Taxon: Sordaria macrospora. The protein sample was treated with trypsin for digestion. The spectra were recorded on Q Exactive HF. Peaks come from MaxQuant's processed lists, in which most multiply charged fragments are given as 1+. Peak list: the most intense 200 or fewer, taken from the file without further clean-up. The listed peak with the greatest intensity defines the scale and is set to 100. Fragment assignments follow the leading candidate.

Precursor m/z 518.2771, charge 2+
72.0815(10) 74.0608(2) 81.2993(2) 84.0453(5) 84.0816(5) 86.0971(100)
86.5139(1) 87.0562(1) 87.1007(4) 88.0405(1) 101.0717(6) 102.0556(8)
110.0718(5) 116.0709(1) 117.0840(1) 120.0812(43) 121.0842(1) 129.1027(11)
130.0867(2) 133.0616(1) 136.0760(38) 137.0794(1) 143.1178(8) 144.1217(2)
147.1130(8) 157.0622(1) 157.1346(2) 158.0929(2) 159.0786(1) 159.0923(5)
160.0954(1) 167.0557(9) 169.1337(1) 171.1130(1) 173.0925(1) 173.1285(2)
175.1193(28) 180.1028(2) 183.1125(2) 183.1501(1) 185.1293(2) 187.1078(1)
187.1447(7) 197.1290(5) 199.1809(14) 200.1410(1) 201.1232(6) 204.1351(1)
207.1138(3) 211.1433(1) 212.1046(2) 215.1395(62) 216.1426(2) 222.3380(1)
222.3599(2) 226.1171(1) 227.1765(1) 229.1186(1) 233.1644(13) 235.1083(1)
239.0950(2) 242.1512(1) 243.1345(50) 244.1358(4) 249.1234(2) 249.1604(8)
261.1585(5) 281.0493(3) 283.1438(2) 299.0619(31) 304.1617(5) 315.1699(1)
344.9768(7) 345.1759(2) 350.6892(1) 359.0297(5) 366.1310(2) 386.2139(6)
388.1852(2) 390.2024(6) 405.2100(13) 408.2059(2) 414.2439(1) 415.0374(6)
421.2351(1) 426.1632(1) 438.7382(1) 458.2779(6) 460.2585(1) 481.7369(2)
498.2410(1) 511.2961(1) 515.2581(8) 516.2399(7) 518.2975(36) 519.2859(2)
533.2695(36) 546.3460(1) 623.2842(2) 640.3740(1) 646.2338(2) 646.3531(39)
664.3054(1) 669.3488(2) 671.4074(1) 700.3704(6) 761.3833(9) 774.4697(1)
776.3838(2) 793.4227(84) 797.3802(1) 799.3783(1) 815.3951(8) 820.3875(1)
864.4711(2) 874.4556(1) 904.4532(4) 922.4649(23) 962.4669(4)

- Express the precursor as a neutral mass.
  The m/z less the proton mass (1.00728), all multiplied by 2, is 1034.540 Da.

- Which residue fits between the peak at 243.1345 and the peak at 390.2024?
  Gap: 147.0679 | Match: phenylalanine (F) | Residue mass: 147.0684

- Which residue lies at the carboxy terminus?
  Arginine, written R.

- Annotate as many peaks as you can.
  175.1193 y1, 304.1617 y2, 405.2100 y3, 533.2695 y4, 646.3531 y5, 793.4227 y6, 922.4649 y7, 243.1345 b2, 390.2024 b3, 158.0929 y1-NH3, 388.1852 y3-NH3, 515.2581 y4-H2O, 516.2399 y4-NH3, 315.1699 y5-NH3++, 904.4532 y7-H2O, 215.1395 a2, 233.1644 int. FL-CO, 242.1512 int. LQ, 261.1585 int. FL, 74.0608 imm. T, 84.0453 imm. E-H2O, 86.0971 imm. L/I, 101.0717 imm. Q, 102.0556 imm. E, 120.0812 imm. F, 87.1007 imm. L/I iso1, 121.0842 imm. F iso1, 216.1426 a2 iso1, 244.1358 b2 iso1

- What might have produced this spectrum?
  LEFLQTER, probability 0.99

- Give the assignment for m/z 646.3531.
  m/z 646.3531 is identified as y5, representing the last 5 residues (LQTER), charge 1+.

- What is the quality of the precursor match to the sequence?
  Compared with the calculated m/z (518.2771), the error amounts to 0.0 ppm.